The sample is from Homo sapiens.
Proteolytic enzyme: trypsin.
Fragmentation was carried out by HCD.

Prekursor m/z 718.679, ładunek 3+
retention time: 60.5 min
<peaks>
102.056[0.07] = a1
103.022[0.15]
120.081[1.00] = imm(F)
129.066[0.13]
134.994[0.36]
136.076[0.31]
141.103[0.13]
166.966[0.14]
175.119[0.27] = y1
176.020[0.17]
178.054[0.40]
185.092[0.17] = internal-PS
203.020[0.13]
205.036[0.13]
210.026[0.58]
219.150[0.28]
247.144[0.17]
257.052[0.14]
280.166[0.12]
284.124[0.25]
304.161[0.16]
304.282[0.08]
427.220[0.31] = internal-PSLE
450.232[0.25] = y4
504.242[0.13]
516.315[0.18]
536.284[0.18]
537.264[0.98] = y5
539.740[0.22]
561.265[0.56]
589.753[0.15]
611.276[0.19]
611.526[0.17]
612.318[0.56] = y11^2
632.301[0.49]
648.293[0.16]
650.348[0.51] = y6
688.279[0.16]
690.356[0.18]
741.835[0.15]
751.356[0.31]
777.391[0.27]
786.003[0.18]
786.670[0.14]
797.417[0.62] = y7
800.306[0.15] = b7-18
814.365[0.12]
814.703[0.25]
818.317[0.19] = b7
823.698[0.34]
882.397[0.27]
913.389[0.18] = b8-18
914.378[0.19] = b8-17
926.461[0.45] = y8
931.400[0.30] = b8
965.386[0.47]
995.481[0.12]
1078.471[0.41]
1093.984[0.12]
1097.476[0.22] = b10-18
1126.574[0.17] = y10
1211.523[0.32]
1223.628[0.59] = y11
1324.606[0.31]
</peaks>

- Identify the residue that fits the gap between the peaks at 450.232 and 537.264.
  Here the gap is 87.032, a match for serine (S) with its residue mass of 87.032.

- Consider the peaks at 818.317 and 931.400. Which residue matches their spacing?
  The gap comes to 113.083. The residue that fits is leucine or isoleucine (L/I), residue mass 113.084.

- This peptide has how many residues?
  The peptide has 19 residues.

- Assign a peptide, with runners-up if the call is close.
  1. EEETNSQLPSLEFLSSTSR, almost certain, 99%

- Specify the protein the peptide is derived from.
  Zinc finger and BTB domain-containing protein 3 (ZBTB3, Q9H5J0), residues 183 to 201.